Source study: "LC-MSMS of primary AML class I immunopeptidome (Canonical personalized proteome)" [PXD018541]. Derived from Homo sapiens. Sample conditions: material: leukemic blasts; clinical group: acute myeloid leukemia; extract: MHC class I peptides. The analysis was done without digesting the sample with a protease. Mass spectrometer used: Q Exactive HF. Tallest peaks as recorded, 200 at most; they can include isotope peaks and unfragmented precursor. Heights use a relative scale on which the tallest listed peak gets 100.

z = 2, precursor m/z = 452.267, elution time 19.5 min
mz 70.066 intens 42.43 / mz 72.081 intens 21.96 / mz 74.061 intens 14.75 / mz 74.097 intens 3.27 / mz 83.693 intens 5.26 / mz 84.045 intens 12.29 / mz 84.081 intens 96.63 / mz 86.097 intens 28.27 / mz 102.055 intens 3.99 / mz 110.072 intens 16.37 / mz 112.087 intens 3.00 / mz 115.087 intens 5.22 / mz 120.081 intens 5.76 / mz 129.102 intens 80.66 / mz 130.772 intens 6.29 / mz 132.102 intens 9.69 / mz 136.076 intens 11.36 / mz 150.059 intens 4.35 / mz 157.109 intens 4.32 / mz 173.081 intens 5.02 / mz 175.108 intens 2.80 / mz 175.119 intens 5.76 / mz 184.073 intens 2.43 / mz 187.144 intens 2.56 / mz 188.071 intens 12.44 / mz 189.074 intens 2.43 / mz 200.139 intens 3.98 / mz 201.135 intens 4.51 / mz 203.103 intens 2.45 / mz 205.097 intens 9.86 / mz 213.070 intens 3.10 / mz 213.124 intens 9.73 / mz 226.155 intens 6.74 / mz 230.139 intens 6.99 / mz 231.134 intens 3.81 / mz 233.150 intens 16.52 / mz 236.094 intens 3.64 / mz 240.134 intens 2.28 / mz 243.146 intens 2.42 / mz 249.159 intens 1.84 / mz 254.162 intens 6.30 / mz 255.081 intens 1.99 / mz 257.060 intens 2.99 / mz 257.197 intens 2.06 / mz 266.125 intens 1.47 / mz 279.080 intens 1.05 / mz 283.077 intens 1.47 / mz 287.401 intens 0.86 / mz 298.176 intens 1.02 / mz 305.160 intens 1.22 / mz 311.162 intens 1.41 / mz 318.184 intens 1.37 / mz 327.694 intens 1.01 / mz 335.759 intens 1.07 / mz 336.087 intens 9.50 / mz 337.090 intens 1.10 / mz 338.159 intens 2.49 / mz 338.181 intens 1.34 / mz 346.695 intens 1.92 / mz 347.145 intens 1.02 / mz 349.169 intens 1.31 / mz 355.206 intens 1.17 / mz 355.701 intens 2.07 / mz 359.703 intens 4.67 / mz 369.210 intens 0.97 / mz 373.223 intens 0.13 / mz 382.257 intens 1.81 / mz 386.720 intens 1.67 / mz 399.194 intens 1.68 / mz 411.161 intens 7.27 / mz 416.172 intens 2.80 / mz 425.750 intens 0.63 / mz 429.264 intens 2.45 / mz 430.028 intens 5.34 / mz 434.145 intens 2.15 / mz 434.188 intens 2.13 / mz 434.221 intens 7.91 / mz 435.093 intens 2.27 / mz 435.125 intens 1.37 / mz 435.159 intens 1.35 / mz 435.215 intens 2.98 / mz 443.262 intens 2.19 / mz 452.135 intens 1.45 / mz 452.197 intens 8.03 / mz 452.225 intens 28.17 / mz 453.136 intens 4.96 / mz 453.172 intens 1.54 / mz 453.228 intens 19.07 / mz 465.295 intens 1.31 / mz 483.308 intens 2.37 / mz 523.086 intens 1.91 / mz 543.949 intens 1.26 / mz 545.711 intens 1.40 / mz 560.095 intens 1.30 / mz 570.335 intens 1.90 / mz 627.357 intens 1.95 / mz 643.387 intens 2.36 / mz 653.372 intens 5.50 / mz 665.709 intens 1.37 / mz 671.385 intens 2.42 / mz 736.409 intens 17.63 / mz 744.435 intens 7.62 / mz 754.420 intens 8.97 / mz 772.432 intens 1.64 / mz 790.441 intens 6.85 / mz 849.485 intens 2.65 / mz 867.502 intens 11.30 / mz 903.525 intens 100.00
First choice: RPKTSTTL
Conf.: very strong
Mods: none; Bond coverage: 6 of 7; Organism: Homo sapiens; Measured neutral mass: 902.519 Da; Residues the ladder does not order: R1-P2
Labelled peaks: 903.525 (precursor) | 84.081 (Imm-K-NH3) | 70.066 (Imm-P) | 86.097 (Imm-L/I) | 233.150 (y2) | 74.061 (Imm-T) | 132.102 (y1) | 754.420 (b7-H2O) | 744.435 (a7) | 254.162 (b2) | 653.372 (b6-H2O) | 112.087 (Imm-R-NH3) | 671.385 (b6) | 483.308 (b4) | 643.387 (a6) | 443.262 (precursor-H2O++) | 570.335 (b5) | 382.257 (b3) | 386.720 (b7++) | 772.432 (b7) | 465.295 (b4-H2O)